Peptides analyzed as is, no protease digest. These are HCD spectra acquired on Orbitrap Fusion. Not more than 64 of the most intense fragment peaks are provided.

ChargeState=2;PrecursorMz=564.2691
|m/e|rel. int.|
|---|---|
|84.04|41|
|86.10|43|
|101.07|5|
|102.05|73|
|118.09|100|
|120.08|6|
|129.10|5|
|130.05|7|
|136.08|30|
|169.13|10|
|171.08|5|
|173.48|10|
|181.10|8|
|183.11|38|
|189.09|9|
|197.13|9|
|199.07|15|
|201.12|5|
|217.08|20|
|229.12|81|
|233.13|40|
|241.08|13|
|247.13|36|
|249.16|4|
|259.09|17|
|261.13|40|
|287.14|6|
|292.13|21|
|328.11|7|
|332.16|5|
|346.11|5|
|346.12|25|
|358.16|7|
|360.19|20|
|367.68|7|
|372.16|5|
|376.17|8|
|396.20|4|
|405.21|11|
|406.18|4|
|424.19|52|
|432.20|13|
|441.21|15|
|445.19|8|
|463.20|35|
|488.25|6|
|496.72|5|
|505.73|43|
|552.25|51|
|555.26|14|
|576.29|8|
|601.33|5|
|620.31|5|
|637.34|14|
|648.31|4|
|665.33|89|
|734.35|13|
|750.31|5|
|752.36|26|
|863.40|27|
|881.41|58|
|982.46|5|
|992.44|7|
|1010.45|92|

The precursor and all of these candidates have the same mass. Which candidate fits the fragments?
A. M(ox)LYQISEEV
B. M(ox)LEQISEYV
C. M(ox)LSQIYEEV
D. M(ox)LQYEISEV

M(ox)LYQISEEV, choice A. Ion matches (b and y): 12 for A, 3 for B, 7 for C and 7 for D.

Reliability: very strong
Ions assigned: imm(E-H2O) = 84.04, imm(L/I) = 86.10, imm(Q) = 101.07, imm(E) = 102.05, y1+ = 118.09, imm(Y) = 136.08, internal IS-H2O = 183.11, internal SE-CO = 189.09, b2-CH4SO+ = 197.13, internal SE-H2O = 199.07, internal IS = 201.12, internal SE = 217.08, y2-H2O+ = 229.12, a2+ = 233.13, internal EE-H2O = 241.08, y2+ = 247.13, internal EE = 259.09, b2+ = 261.13, internal YQ = 292.13, internal SEE-H2O = 328.11, internal SEE = 346.12, y3-H2O+ = 358.16, b3-CH4SO+ = 360.19, y3+ = 376.17, a3+ = 396.20, internal LYQ = 405.21, b3-H2O+ = 406.18, b3+ = 424.19, y4-H2O+ = 445.19, y4+ = 463.20, b4-CH4SO+ = 488.25, b4+ = 552.25, precursor-H2O++ = 555.26, y5+ = 576.29, b5-CH4SO+ = 601.33, a5+ = 637.34, b5-NH3+ = 648.31, b5+ = 665.33, b6-H2O+ = 734.35, b6+ = 752.36, b7-H2O+ = 863.40, b7+ = 881.41, a8+ = 982.46, b8-H2O+ = 992.44, b8+ = 1010.45